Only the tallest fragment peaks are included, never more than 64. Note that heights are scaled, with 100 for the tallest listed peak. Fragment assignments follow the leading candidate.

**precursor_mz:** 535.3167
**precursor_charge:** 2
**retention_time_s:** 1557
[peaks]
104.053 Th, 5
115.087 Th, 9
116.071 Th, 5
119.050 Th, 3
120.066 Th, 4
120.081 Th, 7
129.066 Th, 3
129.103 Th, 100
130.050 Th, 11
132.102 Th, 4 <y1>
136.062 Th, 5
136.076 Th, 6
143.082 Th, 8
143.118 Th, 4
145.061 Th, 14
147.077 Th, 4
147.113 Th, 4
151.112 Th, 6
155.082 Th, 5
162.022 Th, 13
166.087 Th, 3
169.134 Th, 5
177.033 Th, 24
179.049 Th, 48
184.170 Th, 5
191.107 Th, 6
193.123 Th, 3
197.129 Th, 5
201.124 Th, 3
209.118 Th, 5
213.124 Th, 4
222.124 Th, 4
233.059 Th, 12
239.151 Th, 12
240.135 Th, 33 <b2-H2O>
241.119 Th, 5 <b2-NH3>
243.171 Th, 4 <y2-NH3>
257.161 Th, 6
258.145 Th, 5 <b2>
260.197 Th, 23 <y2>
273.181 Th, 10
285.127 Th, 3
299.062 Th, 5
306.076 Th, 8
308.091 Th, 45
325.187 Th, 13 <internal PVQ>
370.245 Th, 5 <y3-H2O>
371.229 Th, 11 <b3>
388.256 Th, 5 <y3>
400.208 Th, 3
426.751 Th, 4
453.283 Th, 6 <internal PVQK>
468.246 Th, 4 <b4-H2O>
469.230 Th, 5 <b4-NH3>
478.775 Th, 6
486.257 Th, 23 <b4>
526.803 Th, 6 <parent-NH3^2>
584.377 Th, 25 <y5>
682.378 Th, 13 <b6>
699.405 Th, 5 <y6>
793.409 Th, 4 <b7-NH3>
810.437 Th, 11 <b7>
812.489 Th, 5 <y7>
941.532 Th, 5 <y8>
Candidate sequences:
* KELDPVQKL (confident, 99%)
Modifications: none
Elemental formula: C48H84N12O15
Calculated monoisotopic mass: 1068.6179 Da
Precursor mass error: +0.9 ppm
Matched intensity: 33%
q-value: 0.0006
Precursor neutral mass: 1068.619 Da
Stretches of unproven order: P5-V6

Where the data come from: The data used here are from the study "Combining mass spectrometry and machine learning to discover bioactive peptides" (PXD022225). Sample source (organism): Mus musculus. There was no protease digestion in this experiment. Fragmentation was done with HCD.